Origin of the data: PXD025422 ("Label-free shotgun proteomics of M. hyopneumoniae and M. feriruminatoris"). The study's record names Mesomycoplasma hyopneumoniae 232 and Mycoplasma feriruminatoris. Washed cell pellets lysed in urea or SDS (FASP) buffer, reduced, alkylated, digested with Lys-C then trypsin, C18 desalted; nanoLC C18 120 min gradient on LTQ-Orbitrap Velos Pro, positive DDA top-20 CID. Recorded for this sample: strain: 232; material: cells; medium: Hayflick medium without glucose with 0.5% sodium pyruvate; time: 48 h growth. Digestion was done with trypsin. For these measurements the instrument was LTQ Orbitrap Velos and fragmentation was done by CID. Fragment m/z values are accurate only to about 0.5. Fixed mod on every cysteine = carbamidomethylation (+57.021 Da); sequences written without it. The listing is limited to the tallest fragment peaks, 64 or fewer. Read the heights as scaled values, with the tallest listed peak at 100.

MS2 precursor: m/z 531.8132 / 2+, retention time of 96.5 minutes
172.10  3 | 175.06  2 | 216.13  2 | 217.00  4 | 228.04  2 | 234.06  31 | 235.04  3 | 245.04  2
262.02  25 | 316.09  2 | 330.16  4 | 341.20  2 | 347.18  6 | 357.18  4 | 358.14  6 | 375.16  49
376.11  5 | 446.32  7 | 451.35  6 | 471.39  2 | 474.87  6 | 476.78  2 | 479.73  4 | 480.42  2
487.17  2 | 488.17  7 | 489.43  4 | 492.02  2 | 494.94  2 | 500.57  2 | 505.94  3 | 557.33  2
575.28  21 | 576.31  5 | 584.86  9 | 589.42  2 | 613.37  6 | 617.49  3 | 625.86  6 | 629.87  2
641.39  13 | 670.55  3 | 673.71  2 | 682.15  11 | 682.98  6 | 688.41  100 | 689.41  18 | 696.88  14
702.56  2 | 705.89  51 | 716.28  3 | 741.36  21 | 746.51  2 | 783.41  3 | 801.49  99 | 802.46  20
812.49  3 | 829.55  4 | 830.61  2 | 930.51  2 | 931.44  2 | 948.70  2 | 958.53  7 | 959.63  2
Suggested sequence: NFILEVLSK
Chance of being right: 99%
Alternatives: none
Mods: none
Chemical formula: C50H83N11O14
Cleavages seen: 6 of 8
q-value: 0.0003
Source protein: Ribosome maturation factor RimP N-terminal domain-containing protein (mhp604, Q5ZZV3)
Taxon: Mesomycoplasma hyopneumoniae
Precursor neutral mass: 1061.612 Da
Ions assigned: 216.13 (y2-H2O), 217.00 (y2-NH3), 234.06 (y2 or a2), 245.04 (b2-NH3), 262.02 (b2), 330.16 (y3-NH3), 357.18 (b3-H2O), 358.14 (b3-NH3), 375.16 (b3), 376.11 (b3+i), 446.32 (y4), 488.17 (b4), 557.33 (y5-H2O), 575.28 (y5), 576.31 (y5+i), 688.41 (y6), 689.41 (y6+i), 716.28 (b6), 783.41 (y7-H2O), 801.49 (y7), 802.46 (y7+i), 812.49 (b7-NH3), 829.55 (b7), 830.61 (b7+i), 930.51 (y8-H2O)